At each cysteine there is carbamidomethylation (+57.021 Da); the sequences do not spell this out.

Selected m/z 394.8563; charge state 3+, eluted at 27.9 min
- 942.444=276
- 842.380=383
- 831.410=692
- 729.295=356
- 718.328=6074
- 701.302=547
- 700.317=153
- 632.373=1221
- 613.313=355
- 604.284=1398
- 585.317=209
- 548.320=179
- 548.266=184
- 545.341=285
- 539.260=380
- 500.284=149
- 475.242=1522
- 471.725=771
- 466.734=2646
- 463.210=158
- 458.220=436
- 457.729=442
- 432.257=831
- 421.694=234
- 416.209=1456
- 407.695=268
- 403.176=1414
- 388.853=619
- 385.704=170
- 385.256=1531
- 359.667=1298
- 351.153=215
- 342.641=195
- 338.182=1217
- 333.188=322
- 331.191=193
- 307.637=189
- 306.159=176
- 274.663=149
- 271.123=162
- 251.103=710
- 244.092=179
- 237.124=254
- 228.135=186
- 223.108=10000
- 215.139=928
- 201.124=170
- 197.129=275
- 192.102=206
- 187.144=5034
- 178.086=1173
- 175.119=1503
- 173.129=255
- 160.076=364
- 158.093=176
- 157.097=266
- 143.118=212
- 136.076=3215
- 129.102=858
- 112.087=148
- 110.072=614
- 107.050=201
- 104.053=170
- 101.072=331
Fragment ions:
m/z 110.07: immonium H
m/z 112.09: immonium R-NH3
m/z 136.08: immonium Y
m/z 158.09: y1-NH3
m/z 175.12: y1
m/z 187.14: int(TL-CO)
m/z 197.13: int(TL-H2O)
m/z 215.14: int(TL)
m/z 223.11: a2
m/z 228.14: int(LN)
m/z 244.09: int(NE)
m/z 251.10: b2
m/z 338.18: y2
m/z 351.15: y5-NH3^2
m/z 359.67: y5^2
m/z 388.85: p-H2O^3
m/z 407.70: y6-NH3^2
m/z 416.21: y6^2
m/z 457.73: y7-H2O^2
m/z 466.73: y7^2
m/z 475.24: y3
m/z 539.26: y8-H2O^2
m/z 548.27: y8^2
m/z 604.28: y4
m/z 700.32: y5-H2O
m/z 701.30: y5-NH3
m/z 718.33: y5
m/z 831.41: y6
Top candidate: SYTLNEHYR, near certain
Elemental formula: C52H75N15O17
Calculated mass: 1181.5465 Da
Error: +0.5 ppm
Backbone bonds with an ion: 8 of 8
Source protein: Zinc finger protein 517 (ZNF517, Q6ZMY9)
Location: 436-444
Protein's organism: Homo sapiens
Precursor neutral mass: 1181.547 Da

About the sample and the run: Sample origin: Homo sapiens. Experimental condition: strain: U2OS; material: cells; method: Q Exactive HF. The peptides result from digestion with trypsin. Fragmentation mode: HCD.